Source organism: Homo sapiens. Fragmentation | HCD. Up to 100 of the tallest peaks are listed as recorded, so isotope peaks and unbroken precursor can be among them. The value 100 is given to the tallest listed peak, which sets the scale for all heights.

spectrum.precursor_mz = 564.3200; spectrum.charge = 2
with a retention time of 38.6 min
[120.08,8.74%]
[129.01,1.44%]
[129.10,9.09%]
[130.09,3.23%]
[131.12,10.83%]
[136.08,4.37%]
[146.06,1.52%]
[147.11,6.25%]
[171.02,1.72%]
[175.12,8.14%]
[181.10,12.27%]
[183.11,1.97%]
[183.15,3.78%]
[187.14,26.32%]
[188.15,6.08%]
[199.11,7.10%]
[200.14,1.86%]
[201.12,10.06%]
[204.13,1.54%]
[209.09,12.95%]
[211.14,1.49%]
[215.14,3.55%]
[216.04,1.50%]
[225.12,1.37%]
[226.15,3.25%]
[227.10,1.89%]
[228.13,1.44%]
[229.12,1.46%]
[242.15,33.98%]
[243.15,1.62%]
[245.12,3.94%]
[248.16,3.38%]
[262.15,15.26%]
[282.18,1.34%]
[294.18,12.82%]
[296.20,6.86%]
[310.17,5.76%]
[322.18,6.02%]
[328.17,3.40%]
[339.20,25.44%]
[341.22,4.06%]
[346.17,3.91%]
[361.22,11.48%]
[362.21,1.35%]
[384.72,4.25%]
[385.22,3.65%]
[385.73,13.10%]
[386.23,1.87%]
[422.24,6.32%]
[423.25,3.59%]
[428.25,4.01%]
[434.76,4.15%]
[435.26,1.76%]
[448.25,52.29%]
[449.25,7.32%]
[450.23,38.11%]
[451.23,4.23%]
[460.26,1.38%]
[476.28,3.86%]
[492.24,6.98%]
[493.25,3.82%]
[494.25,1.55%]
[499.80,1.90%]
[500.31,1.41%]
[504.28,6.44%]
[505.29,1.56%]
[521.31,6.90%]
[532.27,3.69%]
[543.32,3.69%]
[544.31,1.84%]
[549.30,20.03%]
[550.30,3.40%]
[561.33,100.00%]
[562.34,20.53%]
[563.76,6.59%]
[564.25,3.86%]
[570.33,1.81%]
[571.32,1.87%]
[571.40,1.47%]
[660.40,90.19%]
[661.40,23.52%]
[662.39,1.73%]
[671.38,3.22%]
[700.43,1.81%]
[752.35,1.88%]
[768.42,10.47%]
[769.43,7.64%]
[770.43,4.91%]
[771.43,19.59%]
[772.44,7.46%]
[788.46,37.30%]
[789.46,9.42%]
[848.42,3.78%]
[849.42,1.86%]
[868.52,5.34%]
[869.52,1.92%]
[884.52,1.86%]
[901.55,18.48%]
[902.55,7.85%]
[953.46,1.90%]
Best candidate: EPLQVLSVSR - 90%
Modifications: none | Share of listed intensity explained: 71% | Cleavages seen: 9 of 9 | From protein: Chymotrypsin-like protease CTRL-1 (CTRL, P40313) | Location: 97-106 | Taxon: Homo sapiens | Measured neutral mass: 1126.625 Da
Peak identities: y1+ 175.12, int LS-H2O 183.11, int PL-CO 183.15, a2+ 199.11, int QV-CO 200.14, int LS 201.12, b2-H2O+ 209.09, int PL 211.14, b2+ 227.10, int QV 228.13, int LQ 242.15, int LQ 13C 243.15, y2-NH3+ 245.12, y2+ 262.15, b3-H2O+ 322.18, int PLQ 339.20, int LQV 341.22, y3+ 361.22, y7-H2O++ 385.73, y7-H2O++ 13C 386.23, int QVLS 428.25, y4+ 448.25, y4+ 13C 449.25, b4-H2O+ 450.23, b4-H2O+ 13C 451.23, y9++ 499.80, y9++ 13C 500.31, y5-H2O+ 543.32, y5-NH3+ 544.31, b5-H2O+ 549.30, b5-H2O+ 13C 550.30, y5+ 561.33, y5+ 13C 562.34, y6+ 660.40, y6+ 13C 661.40, b6-H2O+ 662.39, y7-NH3+ 771.43, y7-NH3+ 13C 772.44, y7+ 788.46, y7+ 13C 789.46, y8-NH3+ 884.52, y8+ 901.55, y8+ 13C 902.55